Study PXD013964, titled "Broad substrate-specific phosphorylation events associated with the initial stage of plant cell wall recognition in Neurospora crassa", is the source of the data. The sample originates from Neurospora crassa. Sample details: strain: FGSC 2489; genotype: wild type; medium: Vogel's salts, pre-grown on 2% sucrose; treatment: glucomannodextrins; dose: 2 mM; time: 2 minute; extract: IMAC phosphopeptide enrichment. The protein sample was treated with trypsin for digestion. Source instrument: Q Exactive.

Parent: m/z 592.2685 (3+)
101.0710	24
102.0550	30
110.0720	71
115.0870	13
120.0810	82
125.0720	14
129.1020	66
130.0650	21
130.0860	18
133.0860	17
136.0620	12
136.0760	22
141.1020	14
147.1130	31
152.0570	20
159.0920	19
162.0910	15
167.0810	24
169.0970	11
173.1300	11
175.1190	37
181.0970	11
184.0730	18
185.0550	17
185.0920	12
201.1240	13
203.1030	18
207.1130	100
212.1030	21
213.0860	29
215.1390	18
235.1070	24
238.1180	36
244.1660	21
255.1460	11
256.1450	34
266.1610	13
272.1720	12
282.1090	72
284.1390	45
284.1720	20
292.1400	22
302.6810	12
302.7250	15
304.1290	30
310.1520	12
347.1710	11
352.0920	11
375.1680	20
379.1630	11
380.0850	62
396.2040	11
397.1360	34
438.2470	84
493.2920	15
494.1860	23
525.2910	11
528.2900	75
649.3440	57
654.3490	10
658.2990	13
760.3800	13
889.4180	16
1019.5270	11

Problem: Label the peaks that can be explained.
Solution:
147.11 y1 +K
284.17 y2 +H
438.25 y4 +PG
649.34 y6 +PN
1019.53 y9 +LQE
235.11 b2 +SF
129.10 y1-H2O
130.09 y1-NH3
266.16 y2-H2O
760.38 y7-H2O
889.42 y8-NH3
304.13 b3-H3PO4
375.17 b4-H3PO4
658.30 b6-H3PO4
207.11 a2
292.14 int PGH
101.07 imm Q
102.06 imm E
110.07 imm H
120.08 imm F
159.09 imm W

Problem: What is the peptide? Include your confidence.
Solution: SFS[Phospho]APWLQEPNPGHK
Confidence: strong, 90%
Could also be: S[Phospho]FSAPWLQEPNPGHK [very weak, 5%]

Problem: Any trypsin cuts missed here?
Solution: Zero missed sites.

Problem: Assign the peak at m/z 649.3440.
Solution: That's y6 at m/z 649.3440, in other words the last 6 residues (PNPGHK), charge 1+.

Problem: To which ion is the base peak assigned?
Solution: m/z 207.1130: a2, the first 2 residues (SF), charge 1+, minus CO.

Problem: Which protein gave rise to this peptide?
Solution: Nuclear pore complex protein An-Nup82 (NCU00209, Q7RXL7), residues 6 to 20.